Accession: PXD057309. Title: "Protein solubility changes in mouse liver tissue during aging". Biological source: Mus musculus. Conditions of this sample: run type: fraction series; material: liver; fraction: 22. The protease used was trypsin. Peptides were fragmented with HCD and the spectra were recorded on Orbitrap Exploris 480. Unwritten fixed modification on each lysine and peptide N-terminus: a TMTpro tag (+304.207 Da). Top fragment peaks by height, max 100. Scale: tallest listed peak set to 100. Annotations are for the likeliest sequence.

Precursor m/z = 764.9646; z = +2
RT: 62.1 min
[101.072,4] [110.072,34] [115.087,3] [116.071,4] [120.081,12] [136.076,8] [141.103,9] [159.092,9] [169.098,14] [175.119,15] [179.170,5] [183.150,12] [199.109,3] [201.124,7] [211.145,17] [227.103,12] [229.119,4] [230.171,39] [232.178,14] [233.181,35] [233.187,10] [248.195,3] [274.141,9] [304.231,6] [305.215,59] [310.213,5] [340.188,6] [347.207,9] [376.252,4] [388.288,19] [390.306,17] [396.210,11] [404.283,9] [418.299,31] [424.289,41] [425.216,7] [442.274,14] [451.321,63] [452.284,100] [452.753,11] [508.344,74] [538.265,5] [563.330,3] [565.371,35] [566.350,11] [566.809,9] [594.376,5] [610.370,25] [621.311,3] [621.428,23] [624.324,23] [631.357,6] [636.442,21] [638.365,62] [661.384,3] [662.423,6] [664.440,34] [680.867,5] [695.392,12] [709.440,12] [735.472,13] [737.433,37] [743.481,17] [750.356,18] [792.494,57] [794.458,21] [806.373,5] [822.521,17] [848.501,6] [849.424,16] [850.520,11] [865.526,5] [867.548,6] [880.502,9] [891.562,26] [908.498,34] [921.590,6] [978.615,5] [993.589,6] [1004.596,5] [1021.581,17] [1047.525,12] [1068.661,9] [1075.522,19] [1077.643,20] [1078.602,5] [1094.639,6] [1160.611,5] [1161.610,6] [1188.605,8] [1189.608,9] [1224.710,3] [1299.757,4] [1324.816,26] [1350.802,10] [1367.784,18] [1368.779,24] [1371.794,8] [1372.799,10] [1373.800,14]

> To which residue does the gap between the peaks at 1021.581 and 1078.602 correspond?
The residue mass of glycine (G) is 57.021, which matches the gap of 57.021.

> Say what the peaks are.
452.284: b1
508.344: y2
451.321: y1
638.365: b2
305.215: tag ion
792.494: y5
424.289: a1
737.433: b3
908.498: b5
891.562: y6
610.370: a2
621.428: y3
794.458: b4
1077.643: y7
1021.581: b6
735.472: y4
120.081: immonium F
709.440: a3
159.092: immonium W
880.502: a5
993.589: a6
1078.602: b7

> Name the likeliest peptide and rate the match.
FWVGNLGK [very strong, 99%]

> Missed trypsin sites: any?
No site was missed.